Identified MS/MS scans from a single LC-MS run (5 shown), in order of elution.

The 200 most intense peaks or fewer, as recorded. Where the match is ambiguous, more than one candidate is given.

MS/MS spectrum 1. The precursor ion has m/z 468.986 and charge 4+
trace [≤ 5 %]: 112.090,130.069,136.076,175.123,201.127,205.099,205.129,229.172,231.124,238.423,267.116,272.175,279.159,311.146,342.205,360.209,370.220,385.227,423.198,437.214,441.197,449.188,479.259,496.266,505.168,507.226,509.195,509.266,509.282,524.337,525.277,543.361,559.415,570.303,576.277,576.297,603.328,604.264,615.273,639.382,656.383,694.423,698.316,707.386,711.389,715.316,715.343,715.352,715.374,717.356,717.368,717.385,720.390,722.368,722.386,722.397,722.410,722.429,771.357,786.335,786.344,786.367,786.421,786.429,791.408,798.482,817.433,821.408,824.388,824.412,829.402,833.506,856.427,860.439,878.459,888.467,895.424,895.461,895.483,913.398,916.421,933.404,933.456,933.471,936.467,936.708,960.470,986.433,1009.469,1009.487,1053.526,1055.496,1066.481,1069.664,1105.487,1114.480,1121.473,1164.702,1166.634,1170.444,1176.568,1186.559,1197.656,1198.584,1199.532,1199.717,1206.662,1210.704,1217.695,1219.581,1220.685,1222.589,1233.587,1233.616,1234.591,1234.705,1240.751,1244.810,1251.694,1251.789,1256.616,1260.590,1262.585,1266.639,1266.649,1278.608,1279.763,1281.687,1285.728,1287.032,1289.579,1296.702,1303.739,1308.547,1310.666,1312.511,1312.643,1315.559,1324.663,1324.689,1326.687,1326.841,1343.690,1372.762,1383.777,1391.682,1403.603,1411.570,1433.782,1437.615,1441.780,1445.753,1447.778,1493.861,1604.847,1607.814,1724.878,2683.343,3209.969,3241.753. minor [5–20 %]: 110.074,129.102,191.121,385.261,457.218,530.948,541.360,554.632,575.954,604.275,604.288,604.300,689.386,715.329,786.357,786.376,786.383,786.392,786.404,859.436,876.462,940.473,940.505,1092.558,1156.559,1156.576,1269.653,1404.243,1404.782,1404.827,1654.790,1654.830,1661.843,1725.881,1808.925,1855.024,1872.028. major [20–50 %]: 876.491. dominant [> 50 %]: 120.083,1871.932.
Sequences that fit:
1) FANRDITDHM(+15.99)DRLPR: near certain, 99%
PTMs: oxidation on M10
Labelled peaks:
Imm-H 110.074
Imm-R-NH3 112.090
Imm-F 120.083
y1 175.123
a2 191.121
y2 272.175
int(RDI) 385.227
y3 385.261
int(ANRD) 457.218
y4-NH3 524.337
y4 541.360
y14^3 575.954
a5 576.297
b5 604.288
y5-NH3 639.382
y5 656.383
a6 689.386
b6 717.368
y6-NH3 786.392
y7-CH4SO 876.491
b8-NH3 916.421
b8 933.456
y7 940.473
y8 1055.496
y9-CH4SO 1092.558
y9 1156.559
b10-H2O 1199.532
y10 1269.653
b11-NH3 1315.559
y13 1654.790
y14-CH4SO 1661.843
y14 1725.881

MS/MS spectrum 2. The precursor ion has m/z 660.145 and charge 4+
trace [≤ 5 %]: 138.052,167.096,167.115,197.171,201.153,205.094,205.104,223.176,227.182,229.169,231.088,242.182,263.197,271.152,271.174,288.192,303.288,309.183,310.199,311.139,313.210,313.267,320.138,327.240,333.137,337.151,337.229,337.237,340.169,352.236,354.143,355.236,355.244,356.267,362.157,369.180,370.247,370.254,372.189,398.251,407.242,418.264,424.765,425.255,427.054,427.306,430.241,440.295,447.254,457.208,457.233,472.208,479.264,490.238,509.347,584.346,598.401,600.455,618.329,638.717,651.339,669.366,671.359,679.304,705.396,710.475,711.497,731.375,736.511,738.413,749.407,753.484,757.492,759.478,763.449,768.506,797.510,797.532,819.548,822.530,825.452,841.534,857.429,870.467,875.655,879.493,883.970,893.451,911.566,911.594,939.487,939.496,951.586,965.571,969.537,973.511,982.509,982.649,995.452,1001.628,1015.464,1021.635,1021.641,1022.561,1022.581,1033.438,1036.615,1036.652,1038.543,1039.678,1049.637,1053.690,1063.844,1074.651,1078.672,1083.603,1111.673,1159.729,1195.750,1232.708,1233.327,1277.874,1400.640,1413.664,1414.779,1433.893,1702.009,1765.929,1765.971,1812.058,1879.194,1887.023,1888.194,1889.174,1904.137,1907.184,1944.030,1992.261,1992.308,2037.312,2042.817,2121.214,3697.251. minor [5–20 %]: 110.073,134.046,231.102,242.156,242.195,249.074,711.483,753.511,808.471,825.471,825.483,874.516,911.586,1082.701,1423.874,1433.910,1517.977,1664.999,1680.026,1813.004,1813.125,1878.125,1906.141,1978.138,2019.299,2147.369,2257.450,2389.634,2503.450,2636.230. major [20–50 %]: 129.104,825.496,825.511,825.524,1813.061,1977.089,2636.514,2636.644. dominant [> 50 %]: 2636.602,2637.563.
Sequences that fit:
1) (+42.01)-AKIKARDLRGKKKEELLKQLDD: very likely, 90%
PTMs: acetylation on the N-terminus
Labelled peaks:
y1 134.046
b2 242.156
y2 249.074
a3 327.240
b3-H2O 337.229
b3 355.236
y3 362.157
y4-H2O 472.208
y4 490.238
y5 618.329
y11-NH3^2 671.359
b6 710.475
y6 731.375
b19^3 759.478
y13-H2O^2 763.449
b13^2 768.506
a7 797.510
b7-NH3 808.471
b7 825.496
y8 973.511
b17-H2O^2 1001.628
b18^2 1074.651
b13-H2O 1517.977
b14 1664.999
y15 1813.061
a16 1879.194
b16-H2O 1889.174
b16 1907.184
parent 2637.563

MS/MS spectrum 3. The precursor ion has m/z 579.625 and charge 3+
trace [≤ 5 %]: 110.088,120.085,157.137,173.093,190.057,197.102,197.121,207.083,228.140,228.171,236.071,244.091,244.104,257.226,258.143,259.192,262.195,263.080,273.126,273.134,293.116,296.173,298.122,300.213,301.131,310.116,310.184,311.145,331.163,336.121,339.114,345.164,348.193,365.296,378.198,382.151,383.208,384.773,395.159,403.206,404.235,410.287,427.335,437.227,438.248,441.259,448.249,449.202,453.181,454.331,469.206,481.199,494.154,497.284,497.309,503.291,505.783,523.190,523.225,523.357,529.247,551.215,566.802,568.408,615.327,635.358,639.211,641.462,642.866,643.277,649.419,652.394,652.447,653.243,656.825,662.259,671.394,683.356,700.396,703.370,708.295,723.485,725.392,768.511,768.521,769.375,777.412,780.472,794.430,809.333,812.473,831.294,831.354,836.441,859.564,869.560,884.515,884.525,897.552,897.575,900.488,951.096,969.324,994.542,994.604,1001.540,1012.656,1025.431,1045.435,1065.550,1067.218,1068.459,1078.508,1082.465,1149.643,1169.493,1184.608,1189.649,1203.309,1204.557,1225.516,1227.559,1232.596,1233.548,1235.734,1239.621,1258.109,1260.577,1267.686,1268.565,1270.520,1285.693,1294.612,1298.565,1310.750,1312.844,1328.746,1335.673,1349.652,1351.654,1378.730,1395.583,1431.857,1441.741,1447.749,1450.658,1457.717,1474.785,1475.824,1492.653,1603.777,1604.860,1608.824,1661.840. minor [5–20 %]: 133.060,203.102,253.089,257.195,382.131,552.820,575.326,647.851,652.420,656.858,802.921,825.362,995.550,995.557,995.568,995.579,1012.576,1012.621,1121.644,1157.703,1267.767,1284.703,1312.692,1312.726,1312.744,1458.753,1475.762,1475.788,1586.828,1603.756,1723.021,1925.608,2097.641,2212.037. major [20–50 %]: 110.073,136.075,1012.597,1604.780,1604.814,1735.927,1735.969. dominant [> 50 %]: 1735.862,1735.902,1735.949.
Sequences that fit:
1) KGRILTVEDHYYEGG: near certain, 99%
PTMs: none
Labelled peaks:
Imm-H 110.073
y2 133.060
Imm-Y 136.075
y3-H2O 244.091
int(EDH) 382.131
b7^2 384.773
int(VEDH) 481.199
b10-NH3^2 566.802
b5 568.408
b10^2 575.326
b11-H2O^2 647.851
b6-NH3 652.420
b11^2 656.858
b7 768.511
b13^2 802.921
a8 869.560
b8 897.552
y8 969.324
b9-H2O 994.542
b9-NH3 995.550
b9 1012.576
y9 1068.459
a10 1121.644
b10 1149.643
y10 1169.493
a11 1284.703
a11 iso1 1285.693
b11 1312.692
b12-H2O 1457.717
b12-NH3 1458.753
b12 1475.762
b13-H2O 1586.828
b13 1604.814
y14 1608.824
b14 1661.840

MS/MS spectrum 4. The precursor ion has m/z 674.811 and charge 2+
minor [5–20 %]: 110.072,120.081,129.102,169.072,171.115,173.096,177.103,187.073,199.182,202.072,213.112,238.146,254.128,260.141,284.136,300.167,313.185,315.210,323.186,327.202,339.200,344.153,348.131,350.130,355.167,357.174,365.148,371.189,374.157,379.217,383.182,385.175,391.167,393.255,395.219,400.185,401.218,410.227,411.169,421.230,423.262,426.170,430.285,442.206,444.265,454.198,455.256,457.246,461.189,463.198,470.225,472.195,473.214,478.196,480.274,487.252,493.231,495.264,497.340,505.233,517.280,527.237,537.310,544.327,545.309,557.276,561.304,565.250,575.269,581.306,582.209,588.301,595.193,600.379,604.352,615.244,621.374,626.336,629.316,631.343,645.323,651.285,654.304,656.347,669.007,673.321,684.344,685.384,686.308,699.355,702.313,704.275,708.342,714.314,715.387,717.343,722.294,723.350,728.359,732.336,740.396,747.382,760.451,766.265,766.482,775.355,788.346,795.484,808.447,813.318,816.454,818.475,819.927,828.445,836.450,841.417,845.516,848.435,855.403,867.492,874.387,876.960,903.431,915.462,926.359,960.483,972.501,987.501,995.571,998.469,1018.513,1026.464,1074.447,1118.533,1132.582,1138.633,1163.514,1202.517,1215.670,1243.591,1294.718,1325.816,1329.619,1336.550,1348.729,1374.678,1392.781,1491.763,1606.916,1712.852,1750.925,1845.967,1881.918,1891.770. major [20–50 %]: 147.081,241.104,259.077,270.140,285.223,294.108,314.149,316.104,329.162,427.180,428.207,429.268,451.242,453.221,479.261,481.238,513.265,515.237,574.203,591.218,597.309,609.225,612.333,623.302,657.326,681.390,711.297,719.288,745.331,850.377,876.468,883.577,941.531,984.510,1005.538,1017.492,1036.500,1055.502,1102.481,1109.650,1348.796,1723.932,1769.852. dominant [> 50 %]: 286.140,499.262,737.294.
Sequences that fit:
1) AVDAAAIQDEAM(+15.99)Q: near certain, 99%
PTMs: oxidation on M12
Labelled peaks:
y1 147.081
b2 171.115
b3 286.140
y2 294.108
int(AIQ) 313.185
int(AAAI) 327.202
y3-NH3 348.131
b4 357.174
y3 365.148
b5 428.207
b6-H2O 481.238
b6 499.262
y5-H2O 591.218
y5 609.225
b7 612.333
y6-H2O 719.288
b8-NH3 723.350
y6 737.294
b8 740.396
y7 850.377
b9 855.403
b11 1055.502
b12 1202.517

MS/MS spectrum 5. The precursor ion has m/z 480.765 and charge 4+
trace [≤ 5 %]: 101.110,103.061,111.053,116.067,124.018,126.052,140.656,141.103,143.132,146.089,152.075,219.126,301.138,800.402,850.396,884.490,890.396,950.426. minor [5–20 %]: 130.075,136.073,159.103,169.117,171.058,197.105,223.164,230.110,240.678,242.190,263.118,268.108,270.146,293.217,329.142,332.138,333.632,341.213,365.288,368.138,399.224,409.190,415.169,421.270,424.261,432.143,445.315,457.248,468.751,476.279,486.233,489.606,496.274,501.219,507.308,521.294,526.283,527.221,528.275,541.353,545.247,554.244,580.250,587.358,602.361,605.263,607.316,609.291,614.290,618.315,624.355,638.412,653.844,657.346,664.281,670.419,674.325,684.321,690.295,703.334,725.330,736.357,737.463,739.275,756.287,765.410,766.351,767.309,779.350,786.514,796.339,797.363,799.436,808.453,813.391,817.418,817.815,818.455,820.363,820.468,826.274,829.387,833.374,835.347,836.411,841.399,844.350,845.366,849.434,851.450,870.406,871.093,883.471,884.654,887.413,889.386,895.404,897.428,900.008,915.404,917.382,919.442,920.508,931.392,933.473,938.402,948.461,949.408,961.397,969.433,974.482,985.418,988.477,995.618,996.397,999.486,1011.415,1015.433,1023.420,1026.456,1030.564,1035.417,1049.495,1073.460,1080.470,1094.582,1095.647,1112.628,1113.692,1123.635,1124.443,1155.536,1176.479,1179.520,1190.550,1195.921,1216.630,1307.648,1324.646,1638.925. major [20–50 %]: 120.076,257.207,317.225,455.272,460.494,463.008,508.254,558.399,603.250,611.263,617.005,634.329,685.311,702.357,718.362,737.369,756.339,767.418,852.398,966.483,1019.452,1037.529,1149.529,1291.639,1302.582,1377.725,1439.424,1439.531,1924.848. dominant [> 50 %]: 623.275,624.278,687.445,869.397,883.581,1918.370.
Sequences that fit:
1) APINFHQNDPVEIKAVK: near certain, 99%
PTMs: none
Labelled peaks:
Imm-K 101.110
a2 141.103
y4^2 223.164
y3 317.225
y4 445.315
y16^4 463.008
parent-H2O^4 476.279
b5-NH3 526.283
y5 558.399
y16^3 617.005
y6-NH3 670.419
y6 687.445
y7 786.514
y8 883.581
b9-H2O 1019.452
y10-NH3 1095.647
y10 1112.628
y12 1377.725

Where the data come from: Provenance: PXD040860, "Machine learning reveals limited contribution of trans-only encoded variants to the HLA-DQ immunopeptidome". Species: Homo sapiens. Sample conditions: run type: fraction series; strain: IHW09063; material: HLA-homozygous B lymphoblastoid cells; medium: RPMI with 15% fetal bovine serum and sodium pyruvate; extract: HLA-DQ-bound peptides (SPVL3 antibody affinity eluate); fraction: RP-HPLC fraction 19. These are peptides measured without any protease digest. The instrument was TripleTOF 5600.